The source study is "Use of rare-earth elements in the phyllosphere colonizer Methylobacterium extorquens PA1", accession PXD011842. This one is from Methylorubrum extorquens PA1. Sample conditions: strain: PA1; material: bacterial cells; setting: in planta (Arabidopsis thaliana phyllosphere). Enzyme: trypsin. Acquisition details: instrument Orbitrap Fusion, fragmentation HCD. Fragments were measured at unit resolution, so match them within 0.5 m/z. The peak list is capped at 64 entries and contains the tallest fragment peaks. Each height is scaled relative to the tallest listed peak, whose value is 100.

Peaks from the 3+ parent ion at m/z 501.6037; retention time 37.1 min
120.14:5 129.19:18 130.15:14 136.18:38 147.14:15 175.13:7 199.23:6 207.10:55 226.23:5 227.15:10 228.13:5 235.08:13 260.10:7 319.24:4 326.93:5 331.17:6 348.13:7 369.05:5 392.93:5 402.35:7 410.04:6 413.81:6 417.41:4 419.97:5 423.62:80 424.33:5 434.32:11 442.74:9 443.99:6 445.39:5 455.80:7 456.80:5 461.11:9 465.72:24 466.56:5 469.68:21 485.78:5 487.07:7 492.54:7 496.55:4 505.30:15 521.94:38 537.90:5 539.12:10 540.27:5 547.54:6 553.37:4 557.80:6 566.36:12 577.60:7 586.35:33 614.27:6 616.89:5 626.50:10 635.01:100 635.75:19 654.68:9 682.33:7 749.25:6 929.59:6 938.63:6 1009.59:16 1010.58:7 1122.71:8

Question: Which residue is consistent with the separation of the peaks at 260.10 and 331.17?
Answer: With a residue mass of 71.04, alanine (A) matches the gap of 71.07.

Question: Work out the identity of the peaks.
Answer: 147.14 y1+; 260.10 y2+; 331.17 y3+; 402.35 y4+; 929.59 y9+; 465.72 y9++; 521.94 y10++; 586.35 y11++; 635.01 y12++; 423.62 y12+++; 235.08 b2+; 461.11 b4+; 207.10 a2+; 136.18 immonium Y

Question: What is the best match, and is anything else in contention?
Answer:
1. AYPELGRENAAALK: very strong, 99%

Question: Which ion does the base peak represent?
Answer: The ion y12++ accounts for m/z 635.01: the last 12 residues (PELGRENAAALK), charge 2+.